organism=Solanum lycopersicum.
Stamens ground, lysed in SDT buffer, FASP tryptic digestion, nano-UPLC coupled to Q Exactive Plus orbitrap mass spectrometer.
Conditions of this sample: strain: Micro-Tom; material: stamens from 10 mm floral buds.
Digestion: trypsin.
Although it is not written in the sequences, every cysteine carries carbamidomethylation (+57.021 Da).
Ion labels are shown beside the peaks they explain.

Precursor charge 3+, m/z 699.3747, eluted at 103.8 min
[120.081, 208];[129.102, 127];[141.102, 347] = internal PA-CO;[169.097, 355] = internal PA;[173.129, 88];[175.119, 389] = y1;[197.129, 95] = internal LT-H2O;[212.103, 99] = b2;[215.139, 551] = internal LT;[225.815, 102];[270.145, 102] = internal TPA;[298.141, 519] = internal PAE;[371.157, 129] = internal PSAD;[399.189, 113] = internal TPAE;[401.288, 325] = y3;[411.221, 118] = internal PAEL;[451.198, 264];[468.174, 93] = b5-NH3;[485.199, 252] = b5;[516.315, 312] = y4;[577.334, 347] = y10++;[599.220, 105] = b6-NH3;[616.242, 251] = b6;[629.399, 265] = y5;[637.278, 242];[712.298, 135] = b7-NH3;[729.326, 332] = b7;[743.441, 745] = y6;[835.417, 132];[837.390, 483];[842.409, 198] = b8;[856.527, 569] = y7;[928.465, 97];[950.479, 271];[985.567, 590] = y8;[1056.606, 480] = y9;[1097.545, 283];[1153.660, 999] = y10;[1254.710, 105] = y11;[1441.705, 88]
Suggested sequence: NPSADMLLTPAELNLDLIR, secure
Mods: none
Elemental formula: C91H154N24O30S
Precursor mass error: +1.9 ppm
From protein: Fructokinase-2 (FRK2, Q42896)
Position in protein: 116-134
Species: Solanum lycopersicum
Neutral mass: 2095.102 Da
Stretches of unproven order: N1-P2, S3-D5
Likely also present: ELSVTEVDKFISLWCGSK (3+), giving 451.198 y4; 637.278 y5; 837.390 y7; 950.479 y8; 1097.545 y9